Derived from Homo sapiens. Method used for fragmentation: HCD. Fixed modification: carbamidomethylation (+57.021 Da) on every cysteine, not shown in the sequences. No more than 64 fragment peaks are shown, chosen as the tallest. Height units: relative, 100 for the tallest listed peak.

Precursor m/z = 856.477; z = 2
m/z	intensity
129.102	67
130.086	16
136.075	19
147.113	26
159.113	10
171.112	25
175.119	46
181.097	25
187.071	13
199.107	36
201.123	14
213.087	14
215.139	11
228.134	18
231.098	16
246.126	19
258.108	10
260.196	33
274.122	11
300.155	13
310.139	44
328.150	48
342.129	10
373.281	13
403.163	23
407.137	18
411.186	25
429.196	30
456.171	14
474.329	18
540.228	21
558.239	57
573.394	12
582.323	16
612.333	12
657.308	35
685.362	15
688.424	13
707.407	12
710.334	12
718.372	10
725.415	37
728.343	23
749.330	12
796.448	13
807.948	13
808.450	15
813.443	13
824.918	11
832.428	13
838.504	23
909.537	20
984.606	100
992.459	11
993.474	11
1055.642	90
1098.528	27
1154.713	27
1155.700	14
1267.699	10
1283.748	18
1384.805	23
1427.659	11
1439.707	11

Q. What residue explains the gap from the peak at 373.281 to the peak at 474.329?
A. It works out to 101.048, which fits threonine (T) (residue mass 101.048).

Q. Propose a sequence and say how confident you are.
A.
1. PTETEVAPAKDVTLLK (prob. 99%)

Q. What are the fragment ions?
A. 147.113 [y1 +K] | 260.196 [y2 +L] | 373.281 [y3 +L] | 474.329 [y4 +T] | 573.394 [y5 +V] | 688.424 [y6 +D] | 984.606 [y9 +PAK] | 1055.642 [y10 +A] | 1154.713 [y11 +V] | 1283.748 [y12 +E] | 1384.805 [y13 +T] | 807.948 [y15^2 +TE] | 199.107 [b2 +PT] | 328.150 [b3 +E] | 429.196 [b4 +T] | 558.239 [b5 +E] | 657.308 [b6 +V] | 728.343 [b7 +A] | 129.102 [y1-18] | 130.086 [y1-17] | 181.097 [b2-18] | 310.139 [b3-18] | 411.186 [b4-18] | 540.228 [b5-18] | 710.334 [b7-18] | 718.372 [b14-17^2] | 171.112 [a2] | 300.155 [a3] | 201.123 [internal-VT] | 213.087 [internal-TE-18] | 215.139 [internal-TL] | 231.098 [internal-TE] | 612.333 [internal-PAKDVT] | 808.450 [y15^2+i]

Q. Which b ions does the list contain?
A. b2, b3, b4, b5, b6 and b7.

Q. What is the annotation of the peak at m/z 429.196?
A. m/z: 429.196 | Ion: b4 | Description: the first 4 residues (PTET), charge 1+

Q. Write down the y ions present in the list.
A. y1, y2, y3, y4, y5, y6, y9, y10, y11, y12, y13 and y15.